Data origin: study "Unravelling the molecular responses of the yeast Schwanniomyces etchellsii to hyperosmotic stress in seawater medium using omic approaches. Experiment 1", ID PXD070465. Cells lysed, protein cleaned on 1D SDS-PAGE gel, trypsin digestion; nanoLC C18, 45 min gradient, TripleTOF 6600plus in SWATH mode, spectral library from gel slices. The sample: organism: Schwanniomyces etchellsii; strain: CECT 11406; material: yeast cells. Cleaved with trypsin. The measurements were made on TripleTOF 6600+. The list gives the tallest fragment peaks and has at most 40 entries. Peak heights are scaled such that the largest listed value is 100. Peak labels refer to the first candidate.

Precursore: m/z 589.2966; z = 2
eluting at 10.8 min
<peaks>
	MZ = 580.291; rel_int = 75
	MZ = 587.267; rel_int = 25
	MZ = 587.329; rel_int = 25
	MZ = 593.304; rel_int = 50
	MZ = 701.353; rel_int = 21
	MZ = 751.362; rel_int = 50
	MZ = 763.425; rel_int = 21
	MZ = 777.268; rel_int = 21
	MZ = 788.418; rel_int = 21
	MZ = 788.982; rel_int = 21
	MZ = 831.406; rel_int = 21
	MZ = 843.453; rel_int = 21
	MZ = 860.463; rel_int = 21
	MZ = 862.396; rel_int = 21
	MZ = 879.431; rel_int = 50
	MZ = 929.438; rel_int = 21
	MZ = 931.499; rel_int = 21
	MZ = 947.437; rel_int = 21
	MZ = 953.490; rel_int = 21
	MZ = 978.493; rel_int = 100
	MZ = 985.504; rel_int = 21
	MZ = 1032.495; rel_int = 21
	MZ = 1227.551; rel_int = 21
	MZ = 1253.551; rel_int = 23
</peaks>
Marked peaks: 593.304 y5 | 751.362 y7 | 879.431 y8 | 978.493 y9 | 862.396 y8-NH3 | 1032.495 y10-NH3 | 580.291 precursor-H2O²⁺
Best candidate: QAVQASPSDFK [probable]
Elemental formula: C51H80N14O18; Calculated mass: 1176.5775 Da; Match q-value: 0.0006; Order not shown by the fragments: Q1-A2, A5-S6, P7-K11